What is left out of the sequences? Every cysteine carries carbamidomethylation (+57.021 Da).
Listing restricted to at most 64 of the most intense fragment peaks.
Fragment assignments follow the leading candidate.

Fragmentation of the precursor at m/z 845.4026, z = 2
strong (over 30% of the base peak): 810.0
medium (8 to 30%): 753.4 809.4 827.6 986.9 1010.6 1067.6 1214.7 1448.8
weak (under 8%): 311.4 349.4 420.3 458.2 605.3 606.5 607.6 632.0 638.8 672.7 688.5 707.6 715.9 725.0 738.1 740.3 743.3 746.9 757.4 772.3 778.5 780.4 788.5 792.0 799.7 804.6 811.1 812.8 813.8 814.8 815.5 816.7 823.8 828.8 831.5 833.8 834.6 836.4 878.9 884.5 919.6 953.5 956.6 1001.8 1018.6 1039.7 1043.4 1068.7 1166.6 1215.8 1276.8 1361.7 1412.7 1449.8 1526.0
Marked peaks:
349.4 → y3 +AMK
420.3 → y4 +A
753.4 → y7 +M[Oxidation]GE
953.5 → y9 +TV
1010.6 → y10 +G
1067.6 → y11 +G
1214.7 → y12 +F
1361.7 → y13 +F
1448.8 → y14 +S
725.0 → y14++
1412.7 → b14
311.4 → b3-H2O
605.3 → b5-H2O
919.6 → b9-H2O
1068.7 → y11 isotope
1215.8 → y12 isotope
1449.8 → y14 isotope
Possible sequences: {"LQSFFGGTVM[Oxidation]GEAAMK": 0.98}
PTMs: oxidation on M10; Share of listed intensity explained: 31%; Protein match: Integrin alpha-3 (Itga3, Q62470); Residues: 773-788; Protein's organism: Mus musculus; Observed mass: 1688.791 Da

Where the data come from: Taxon: Mus musculus. Sample conditions: strain: 4T1; material: extracellular vesicles; treatment: vehicle (cremophor); time: 72 h; medium: EV-depleted medium with 5% FBS. Data acquired on LTQ Orbitrap Elite. Fragments were measured at unit resolution, so match them within 0.5 m/z.